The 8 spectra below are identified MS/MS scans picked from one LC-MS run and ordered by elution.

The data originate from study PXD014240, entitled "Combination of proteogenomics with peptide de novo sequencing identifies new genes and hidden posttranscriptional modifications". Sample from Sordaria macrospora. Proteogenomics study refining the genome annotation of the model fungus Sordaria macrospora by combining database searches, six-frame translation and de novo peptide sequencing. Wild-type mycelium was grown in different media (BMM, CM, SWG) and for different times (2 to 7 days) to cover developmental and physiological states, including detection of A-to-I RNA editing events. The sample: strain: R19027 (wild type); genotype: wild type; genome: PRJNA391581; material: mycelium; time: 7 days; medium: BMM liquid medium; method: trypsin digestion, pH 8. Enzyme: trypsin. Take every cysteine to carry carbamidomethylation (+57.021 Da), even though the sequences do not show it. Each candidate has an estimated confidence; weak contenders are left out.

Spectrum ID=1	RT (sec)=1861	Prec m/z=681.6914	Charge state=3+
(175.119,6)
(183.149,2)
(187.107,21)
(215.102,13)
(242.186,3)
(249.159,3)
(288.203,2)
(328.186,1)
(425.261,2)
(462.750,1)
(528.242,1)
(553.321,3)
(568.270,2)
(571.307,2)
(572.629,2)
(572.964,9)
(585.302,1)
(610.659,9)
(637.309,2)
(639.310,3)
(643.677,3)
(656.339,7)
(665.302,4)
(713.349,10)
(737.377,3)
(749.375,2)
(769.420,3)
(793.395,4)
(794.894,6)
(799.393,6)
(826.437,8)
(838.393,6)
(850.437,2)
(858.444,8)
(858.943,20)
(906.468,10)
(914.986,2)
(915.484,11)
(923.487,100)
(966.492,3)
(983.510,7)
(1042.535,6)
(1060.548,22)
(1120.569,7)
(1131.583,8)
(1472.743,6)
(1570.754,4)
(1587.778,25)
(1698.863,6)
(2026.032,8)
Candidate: DVIKDNNLAHPLCQHLR - 0.99
PTMs: only the fixed ones; Matched intensity: 72%; Measured neutral mass: 2042.052 Da
What each peak is:
- 923.487: y7
- 1587.778: y13
- 1060.548: y8
- 187.107: a2
- 215.102: b2
- 906.468: y7-NH3
- 713.349: y5
- 1131.583: y9
- 826.437: y6
- 858.444: y14++
- 1120.569: b10
- 983.510: b9
- 799.393: b7
- 1472.743: y12
- 175.119: y1
- 1698.863: y14-NH3
- 1570.754: y13-NH3
- 242.186: int. IK
- 966.492: b9-NH3
- 553.321: y4
- 914.986: y15++
- 572.629: y14+++
- 288.203: y2
- 425.261: y3
- 571.307: b5
- 749.375: int. PLCQHL
- 328.186: b3

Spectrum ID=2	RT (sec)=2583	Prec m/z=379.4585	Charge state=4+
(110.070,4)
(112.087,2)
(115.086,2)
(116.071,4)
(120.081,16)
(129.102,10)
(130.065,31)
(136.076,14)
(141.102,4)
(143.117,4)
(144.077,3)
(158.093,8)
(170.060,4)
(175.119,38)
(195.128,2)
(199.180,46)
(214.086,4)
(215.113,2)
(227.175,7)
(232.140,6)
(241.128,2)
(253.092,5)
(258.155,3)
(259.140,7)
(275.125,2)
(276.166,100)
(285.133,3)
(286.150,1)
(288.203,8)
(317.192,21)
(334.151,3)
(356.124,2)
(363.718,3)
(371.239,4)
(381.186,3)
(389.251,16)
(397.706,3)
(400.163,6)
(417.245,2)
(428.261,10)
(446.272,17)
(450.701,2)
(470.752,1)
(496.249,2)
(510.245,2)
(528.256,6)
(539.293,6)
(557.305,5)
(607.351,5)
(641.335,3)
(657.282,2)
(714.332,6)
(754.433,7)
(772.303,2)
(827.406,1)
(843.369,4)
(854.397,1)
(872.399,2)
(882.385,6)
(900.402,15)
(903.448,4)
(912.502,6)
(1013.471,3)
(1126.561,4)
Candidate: LIKDHFWEGLTR - 0.99
PTMs: none; Matched intensity: 61%; Measured neutral mass: 1513.805 Da
What each peak is:
- 276.166: y2
- 199.180: a2
- 175.119: y1
- 446.272: y4
- 389.251: y3
- 120.081: imm F
- 428.261: y4-H2O
- 158.093: y1-NH3
- 227.175: b2
- 259.140: y2-NH3
- 400.163: int. DHF
- 528.256: int. KDHF
- 557.305: y5-H2O
- 253.092: int. DH
- 607.351: b5
- 110.070: imm H
- 371.239: y3-H2O
- 1126.561: b9
- 334.151: int. FW
- 258.155: y2-H2O
- 285.133: int. HF
- 381.186: int. KDH
- 195.128: y3++
- 112.087: imm R-NH3
- 470.752: b7++

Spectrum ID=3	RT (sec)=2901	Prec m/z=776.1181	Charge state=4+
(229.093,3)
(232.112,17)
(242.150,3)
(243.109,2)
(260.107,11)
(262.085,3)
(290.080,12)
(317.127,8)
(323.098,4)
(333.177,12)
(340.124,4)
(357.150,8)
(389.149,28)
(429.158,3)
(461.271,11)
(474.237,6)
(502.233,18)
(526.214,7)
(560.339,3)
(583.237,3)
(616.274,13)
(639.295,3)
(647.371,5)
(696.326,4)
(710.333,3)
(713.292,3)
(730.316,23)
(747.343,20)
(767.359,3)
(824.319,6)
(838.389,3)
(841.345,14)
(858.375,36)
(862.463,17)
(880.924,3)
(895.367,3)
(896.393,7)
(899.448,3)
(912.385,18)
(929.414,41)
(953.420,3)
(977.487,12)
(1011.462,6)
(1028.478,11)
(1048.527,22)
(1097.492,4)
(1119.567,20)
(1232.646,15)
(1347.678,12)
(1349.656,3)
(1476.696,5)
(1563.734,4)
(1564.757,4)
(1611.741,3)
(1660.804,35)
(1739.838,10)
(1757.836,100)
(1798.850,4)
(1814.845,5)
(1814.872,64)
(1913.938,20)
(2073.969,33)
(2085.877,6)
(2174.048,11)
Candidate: CEVINNQAVCVGPPSEDLAADNTSVKGEK - 0.99
PTMs: only the fixed ones; Matched intensity: 86%; Measured neutral mass: 3100.443 Da
What each peak is:
- 1757.836: y17
- 1814.872: y18
- 929.414: b8
- 858.375: b7
- 1660.804: y16
- 2073.969: y20
- 389.149: b3
- 730.316: b6
- 1048.527: y10
- 1913.938: y19
- 1119.567: y11
- 912.385: b8-NH3
- 502.233: b4
- 232.112: int. VC-CO
- 862.463: y8
- 1232.646: y12
- 841.345: b7-NH3
- 616.274: b5
- 977.487: y9
- 333.177: y3
- 290.080: b2
- 1347.678: y13
- 260.107: int. VC
- 461.271: y4
- 1028.478: b9
- 1739.838: y17-H2O
- 357.150: int. NNQ
- 317.127: int. CVG
- 526.214: int. PPSED
- 474.237: a4
- 1011.462: b9-NH3
- 647.371: y6
- 1563.734: y15
- 713.292: b6-NH3
- 262.085: a2
- 639.295: int. PPSEDL
- 229.093: int. NN
- 429.158: int. PSED
- 560.339: y5
- 243.109: int. NQ

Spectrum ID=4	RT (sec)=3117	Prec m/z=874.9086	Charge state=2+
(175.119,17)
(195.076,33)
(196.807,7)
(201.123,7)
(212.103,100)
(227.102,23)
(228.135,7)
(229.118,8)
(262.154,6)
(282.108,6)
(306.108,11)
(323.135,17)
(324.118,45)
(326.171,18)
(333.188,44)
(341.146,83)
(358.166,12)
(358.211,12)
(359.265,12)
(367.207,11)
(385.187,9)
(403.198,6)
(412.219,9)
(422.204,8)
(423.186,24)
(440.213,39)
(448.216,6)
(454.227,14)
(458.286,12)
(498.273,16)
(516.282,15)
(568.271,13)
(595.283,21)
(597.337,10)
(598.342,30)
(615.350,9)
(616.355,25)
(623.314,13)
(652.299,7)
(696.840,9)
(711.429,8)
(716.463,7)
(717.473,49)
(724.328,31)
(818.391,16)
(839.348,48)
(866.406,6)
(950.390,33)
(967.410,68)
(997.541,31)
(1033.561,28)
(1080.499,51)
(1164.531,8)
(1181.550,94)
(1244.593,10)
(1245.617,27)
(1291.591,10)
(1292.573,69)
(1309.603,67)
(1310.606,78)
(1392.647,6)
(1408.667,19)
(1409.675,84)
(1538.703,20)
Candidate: NPEVQTLQDEFDSAR - 0.99
PTMs: none; Matched intensity: 68%; Measured neutral mass: 1747.803 Da
What each peak is:
- 212.103: b2
- 1181.550: y10
- 341.146: b3
- 1310.606: y11 M+1
- 1292.573: y11-NH3
- 967.410: y8
- 1309.603: y11
- 1080.499: y9
- 839.348: y7
- 324.118: b3-NH3
- 333.188: y3
- 440.213: b4
- 950.390: y8-NH3
- 195.076: b2-NH3
- 724.328: y6
- 423.186: b4-NH3
- 227.102: int. PE
- 595.283: y5
- 1408.667: y12
- 326.171: int. PEV
- 175.119: y1
- 323.135: b3-H2O
- 454.227: int. PEVQ
- 568.271: b5
- 1291.591: y11-H2O
- 412.219: a4
- 229.118: int. EV
- 422.204: b4-H2O
- 652.299: b6-NH3
- 228.135: int. VQ
- 201.123: int. EV-CO
- 448.216: y4

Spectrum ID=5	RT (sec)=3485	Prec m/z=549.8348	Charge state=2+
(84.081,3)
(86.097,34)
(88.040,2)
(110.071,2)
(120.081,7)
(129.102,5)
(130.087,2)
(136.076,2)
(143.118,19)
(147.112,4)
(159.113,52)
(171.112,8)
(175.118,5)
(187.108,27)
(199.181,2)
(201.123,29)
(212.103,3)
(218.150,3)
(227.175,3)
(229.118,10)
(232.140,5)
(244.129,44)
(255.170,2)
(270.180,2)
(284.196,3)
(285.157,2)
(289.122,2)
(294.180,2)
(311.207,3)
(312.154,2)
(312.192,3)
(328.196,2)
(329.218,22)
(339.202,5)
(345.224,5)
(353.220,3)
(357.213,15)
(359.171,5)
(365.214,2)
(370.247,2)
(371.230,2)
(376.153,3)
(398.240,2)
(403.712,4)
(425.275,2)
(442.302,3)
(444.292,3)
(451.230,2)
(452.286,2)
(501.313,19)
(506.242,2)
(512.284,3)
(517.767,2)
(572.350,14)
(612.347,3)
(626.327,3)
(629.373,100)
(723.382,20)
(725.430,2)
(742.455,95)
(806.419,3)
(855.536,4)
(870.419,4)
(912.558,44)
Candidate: SVGILGAGVLGR - 0.99
PTMs: none; Matched intensity: 78%; Measured neutral mass: 1097.655 Da
What each peak is:
- 629.373: y7
- 742.455: y8
- 159.113: a2
- 244.129: b3
- 912.558: y10
- 86.097: imm L/I
- 187.108: b2
- 329.218: a4
- 143.118: int. GI-CO
- 501.313: y5
- 357.213: b4
- 572.350: y6
- 171.112: int. GI
- 339.202: b4-H2O
- 345.224: y3
- 232.140: y2
- 175.118: y1
- 855.536: y9
- 444.292: y4
- 612.347: y7-NH3
- 227.175: int. IL
- 284.196: int. GIL
- 328.196: y3-NH3
- 285.157: int. GAGV
- 452.286: b5-H2O
- 270.180: int. VGI
- 199.181: int. IL-CO
- 725.430: y8-NH3

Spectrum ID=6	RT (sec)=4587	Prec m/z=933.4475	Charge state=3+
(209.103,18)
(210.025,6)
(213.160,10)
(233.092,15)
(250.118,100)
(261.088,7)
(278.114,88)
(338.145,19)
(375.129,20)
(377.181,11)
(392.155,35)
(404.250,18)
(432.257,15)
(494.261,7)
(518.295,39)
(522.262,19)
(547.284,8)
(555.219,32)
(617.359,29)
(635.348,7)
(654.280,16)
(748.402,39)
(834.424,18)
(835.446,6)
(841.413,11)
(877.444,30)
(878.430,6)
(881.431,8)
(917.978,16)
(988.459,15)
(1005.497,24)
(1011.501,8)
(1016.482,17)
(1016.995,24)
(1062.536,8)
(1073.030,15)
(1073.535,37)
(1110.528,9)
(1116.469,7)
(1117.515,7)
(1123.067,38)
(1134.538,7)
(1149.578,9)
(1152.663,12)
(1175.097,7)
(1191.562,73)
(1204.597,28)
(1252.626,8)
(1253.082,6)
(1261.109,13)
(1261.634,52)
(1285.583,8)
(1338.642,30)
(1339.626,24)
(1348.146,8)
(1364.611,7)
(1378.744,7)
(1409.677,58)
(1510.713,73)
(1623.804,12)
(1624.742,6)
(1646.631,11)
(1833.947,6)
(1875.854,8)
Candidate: NYNYVLGVDHLTAFGEQEMVNSGIK - 0.90
PTMs: none; Matched intensity: 65%; Measured neutral mass: 2797.321 Da
What each peak is:
- 250.118: a2
- 278.114: b2
- 1510.713: y14
- 1191.562: y11
- 1409.677: y13
- 748.402: y7
- 518.295: y5
- 1073.535: y20++ M+1
- 392.155: b3
- 555.219: b4
- 877.444: y8
- 1338.642: y12
- 617.359: y6
- 1005.497: y9
- 375.129: b3-NH3
- 404.250: y4
- 1016.482: y19++
- 654.280: b5
- 1073.030: y20++
- 988.459: y9-NH3
- 1261.109: y23++
- 1623.804: y15
- 377.181: int. NYV
- 213.160: int. VL
- 1875.854: y17
- 1252.626: y23-NH3++
- 1134.538: y10
- 1117.515: y10-NH3
- 261.088: b2-NH3

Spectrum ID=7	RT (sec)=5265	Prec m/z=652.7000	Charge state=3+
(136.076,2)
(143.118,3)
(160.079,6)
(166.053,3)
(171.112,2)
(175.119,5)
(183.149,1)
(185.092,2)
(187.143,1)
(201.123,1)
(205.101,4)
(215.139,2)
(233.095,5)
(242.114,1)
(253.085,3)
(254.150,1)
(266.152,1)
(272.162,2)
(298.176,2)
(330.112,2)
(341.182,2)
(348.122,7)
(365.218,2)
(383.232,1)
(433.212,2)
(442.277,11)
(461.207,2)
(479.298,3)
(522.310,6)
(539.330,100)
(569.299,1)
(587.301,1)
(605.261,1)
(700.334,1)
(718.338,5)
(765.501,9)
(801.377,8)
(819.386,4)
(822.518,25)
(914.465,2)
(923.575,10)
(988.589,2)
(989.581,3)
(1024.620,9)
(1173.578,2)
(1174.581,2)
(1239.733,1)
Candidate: MTDLSGITITTGILPPAVR - 0.99
PTMs: none; Matched intensity: 88%; Measured neutral mass: 1955.078 Da
What each peak is:
- 539.330: y5
- 822.518: y8
- 442.277: y4
- 923.575: y9
- 1024.620: y10
- 765.501: y7
- 801.377: b8-H2O
- 348.122: b3
- 522.310: y5-NH3
- 233.095: b2
- 718.338: b7
- 175.119: y1
- 819.386: b8
- 205.101: a2
- 143.118: int. GI-CO
- 330.112: b3-H2O
- 272.162: int. GIT
- 215.139: int. IT
- 171.112: int. GI
- 461.207: b4
- 433.212: a4
- 1174.581: b12-H2O M+1
- 365.218: int. PPAV
- 914.465: b9-H2O
- 1173.578: b12-H2O
- 605.261: b6
- 187.143: int. IT-CO
- 201.123: int. LS
- 254.150: int. GIT-H2O
- 700.334: b7-H2O
- 266.152: int. PPA

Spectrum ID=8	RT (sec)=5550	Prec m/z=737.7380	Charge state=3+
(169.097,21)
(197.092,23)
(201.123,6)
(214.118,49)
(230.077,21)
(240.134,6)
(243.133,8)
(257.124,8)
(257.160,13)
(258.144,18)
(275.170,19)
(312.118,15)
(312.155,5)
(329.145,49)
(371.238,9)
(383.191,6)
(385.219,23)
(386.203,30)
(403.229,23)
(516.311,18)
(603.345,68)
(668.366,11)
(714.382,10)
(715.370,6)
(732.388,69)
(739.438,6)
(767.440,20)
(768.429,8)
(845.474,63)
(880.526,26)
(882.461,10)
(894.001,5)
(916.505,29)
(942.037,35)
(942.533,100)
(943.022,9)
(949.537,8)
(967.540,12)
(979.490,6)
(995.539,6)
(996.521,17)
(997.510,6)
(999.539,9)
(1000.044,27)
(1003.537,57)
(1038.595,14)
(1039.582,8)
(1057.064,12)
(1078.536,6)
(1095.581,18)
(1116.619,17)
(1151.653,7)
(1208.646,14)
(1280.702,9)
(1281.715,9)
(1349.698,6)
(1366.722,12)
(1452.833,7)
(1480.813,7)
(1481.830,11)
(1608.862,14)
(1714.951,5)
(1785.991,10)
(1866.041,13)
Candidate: VNDPATLREVLSALESIQQK - 0.99
PTMs: none; Matched intensity: 71%; Measured neutral mass: 2210.192 Da
What each peak is:
- 732.388: y6
- 603.345: y5
- 845.474: y7
- 1003.537: y9
- 214.118: b2
- 329.145: b3
- 942.037: y17++
- 386.203: y3-NH3
- 916.505: y8
- 403.229: y3
- 385.219: y3-H2O
- 197.092: b2-NH3
- 169.097: int. PA
- 230.077: int. ND
- 275.170: y2
- 258.144: y2-NH3
- 1095.581: b10
- 516.311: y4
- 996.521: b9
- 1116.619: y10
- 312.118: b3-NH3
- 1608.862: b15
- 1208.646: b11
- 1866.041: y17-NH3
- 257.160: y2-H2O
- 1366.722: b13
- 668.366: int. PATLRE
- 714.382: y6-H2O
- 1785.991: y16
- 371.238: int. TLR
- 999.539: y18++
- 257.124: int. QQ
- 243.133: int. LE
- 201.123: int. LS
- 1349.698: b13-NH3
- 979.490: b9-NH3
- 1078.536: b10-NH3
- 715.370: y6-NH3
- 1714.951: y15